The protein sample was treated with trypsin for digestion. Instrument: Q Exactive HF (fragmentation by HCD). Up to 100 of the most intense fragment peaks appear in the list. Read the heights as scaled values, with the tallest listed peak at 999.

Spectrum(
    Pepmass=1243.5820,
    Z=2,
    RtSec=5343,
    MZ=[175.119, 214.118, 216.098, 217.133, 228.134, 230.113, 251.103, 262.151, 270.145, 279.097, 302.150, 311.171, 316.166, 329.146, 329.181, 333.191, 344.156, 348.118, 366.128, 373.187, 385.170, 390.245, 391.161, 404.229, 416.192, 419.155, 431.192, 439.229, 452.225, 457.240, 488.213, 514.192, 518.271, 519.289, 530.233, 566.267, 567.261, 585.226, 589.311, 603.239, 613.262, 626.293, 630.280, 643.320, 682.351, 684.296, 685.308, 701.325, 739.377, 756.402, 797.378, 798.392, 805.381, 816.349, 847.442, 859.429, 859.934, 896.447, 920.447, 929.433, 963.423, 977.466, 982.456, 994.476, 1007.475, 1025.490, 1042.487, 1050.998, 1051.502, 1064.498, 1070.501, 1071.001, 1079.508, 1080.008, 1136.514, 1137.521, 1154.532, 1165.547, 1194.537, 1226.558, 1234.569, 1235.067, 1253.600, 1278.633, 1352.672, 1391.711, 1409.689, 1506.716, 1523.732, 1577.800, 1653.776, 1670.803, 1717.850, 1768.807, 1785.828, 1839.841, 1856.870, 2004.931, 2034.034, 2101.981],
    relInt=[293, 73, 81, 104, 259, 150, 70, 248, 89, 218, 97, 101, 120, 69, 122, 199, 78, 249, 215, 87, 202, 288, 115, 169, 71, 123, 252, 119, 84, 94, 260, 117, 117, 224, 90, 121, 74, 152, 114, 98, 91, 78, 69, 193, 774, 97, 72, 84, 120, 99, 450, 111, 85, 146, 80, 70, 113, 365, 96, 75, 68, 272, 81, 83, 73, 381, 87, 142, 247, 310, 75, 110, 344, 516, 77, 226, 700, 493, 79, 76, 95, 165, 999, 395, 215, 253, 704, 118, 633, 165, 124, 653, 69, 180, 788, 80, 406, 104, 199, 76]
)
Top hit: VNDGPFADFNGVVEEVDYEKSR (confident)
Modifications: none; Chemical formula: C109H160N28O39; Mass error: +3.9 ppm; Bonds covered: 19 of 21; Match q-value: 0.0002; Observed mass: 2485.149 Da; Order not fixed by the main ion series: V1-N2, P5-F6
Annotation: 175.119 (y1); 214.118 (b2); 251.103 (int DY-28); 262.151 (y2); 279.097 (int DY); 302.150 (int GPF); 316.166 (int PFA); 329.146 (b3); 373.187 (int GPFA); 390.245 (y3); 431.192 (int PFAD); 519.289 (y4); 613.262 (b6-17); 682.351 (y5); 684.296 (b7-17); 701.325 (b7); 797.378 (y6); 816.349 (b8); 896.447 (y7); 963.423 (b9); 1007.475 (y8-18); 1025.490 (y8); 1042.487 (y18-17(2+)); 1050.998 (y18(2+)); 1051.502 (y18(2+) 13C); 1070.501 (y19-18(2+)); 1071.001 (y19-17(2+)); 1079.508 (y19(2+)); 1080.008 (y19(2+) 13C); 1136.514 (y9-18); 1154.532 (y9); 1234.569 (precursor-18(2+)); 1235.067 (precursor-17(2+)); 1253.600 (y10); 1352.672 (y11); 1409.689 (y12); 1506.716 (y13-17); 1523.732 (y13); 1653.776 (y14-17); 1670.803 (y14); 1768.807 (y15-17); 1785.828 (y15); 1839.841 (y16-17); 1856.870 (y16)